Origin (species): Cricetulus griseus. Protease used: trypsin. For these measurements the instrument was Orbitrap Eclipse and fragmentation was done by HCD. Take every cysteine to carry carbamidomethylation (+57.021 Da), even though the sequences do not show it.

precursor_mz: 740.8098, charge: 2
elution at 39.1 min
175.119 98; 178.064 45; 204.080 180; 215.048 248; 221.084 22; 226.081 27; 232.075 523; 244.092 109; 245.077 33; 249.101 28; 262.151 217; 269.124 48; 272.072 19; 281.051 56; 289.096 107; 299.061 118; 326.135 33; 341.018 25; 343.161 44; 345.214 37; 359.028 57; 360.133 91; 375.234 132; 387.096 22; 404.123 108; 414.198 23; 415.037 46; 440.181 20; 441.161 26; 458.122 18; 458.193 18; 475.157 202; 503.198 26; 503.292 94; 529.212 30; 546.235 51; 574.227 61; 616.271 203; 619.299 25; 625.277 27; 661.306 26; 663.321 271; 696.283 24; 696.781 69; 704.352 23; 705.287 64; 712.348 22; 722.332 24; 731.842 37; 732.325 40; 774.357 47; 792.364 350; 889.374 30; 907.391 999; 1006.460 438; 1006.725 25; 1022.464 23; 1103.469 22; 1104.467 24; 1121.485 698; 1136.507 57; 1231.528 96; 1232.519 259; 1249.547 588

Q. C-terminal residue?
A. Residue: arginine (R).

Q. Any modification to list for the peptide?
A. No modifications to list.

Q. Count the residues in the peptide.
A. Number of residues: 12.

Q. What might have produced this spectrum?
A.
  ACQDVDECQLSR, 99%

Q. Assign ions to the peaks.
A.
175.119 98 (y1); 178.064 45 (n/a); 204.080 180 (a2); 215.048 248 (n/a); 221.084 22 (n/a); 226.081 27 (n/a); 232.075 523 (b2); 244.092 109 (internal QD); 245.077 33 (internal DE); 249.101 28 (n/a); 262.151 217 (y2); 269.124 48 (n/a); 272.072 19 (n/a); 281.051 56 (n/a); 289.096 107 (internal CQ); 299.061 118 (n/a); 326.135 33 (n/a); 341.018 25 (n/a); 343.161 44 (internal QDV); 345.214 37 (n/a); 359.028 57 (n/a); 360.133 91 (b3); 375.234 132 (y3); 387.096 22 (n/a); 404.123 108 (internal CQD); 414.198 23 (n/a); 415.037 46 (n/a); 440.181 20 (n/a); 441.161 26 (n/a); 458.122 18 (n/a); 458.193 18 (n/a); 475.157 202 (b4); 503.198 26 (n/a); 503.292 94 (y4); 529.212 30 (n/a); 546.235 51 (a5); 574.227 61 (b5); 616.271 203 (y10-H2O++); 619.299 25 (n/a); 625.277 27 (y10++); 661.306 26 (n/a); 663.321 271 (y5); 696.283 24 (y11-H2O++); 696.781 69 (y11-NH3++); 704.352 23 (n/a); 705.287 64 (y11++); 712.348 22 (n/a); 722.332 24 (n/a); 731.842 37 (n/a); 732.325 40 (n/a); 774.357 47 (y6-H2O); 792.364 350 (y6); 889.374 30 (y7-H2O); 907.391 999 (y7); 1006.460 438 (y8); 1006.725 25 (n/a); 1022.464 23 (n/a); 1103.469 22 (y9-H2O); 1104.467 24 (y9-NH3); 1121.485 698 (y9); 1136.507 57 (n/a); 1231.528 96 (y10-H2O); 1232.519 259 (y10-NH3); 1249.547 588 (y10)

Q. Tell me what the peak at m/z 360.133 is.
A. The annotation at m/z 360.133 is b3, which stands for the first 3 residues (ACQ), charge 1+.

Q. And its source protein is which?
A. Nidogen-1 (LOC100766031, A0A8C2LYQ4), residues 798 to 809.

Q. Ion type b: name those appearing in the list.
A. b2, b3, b4 and b5.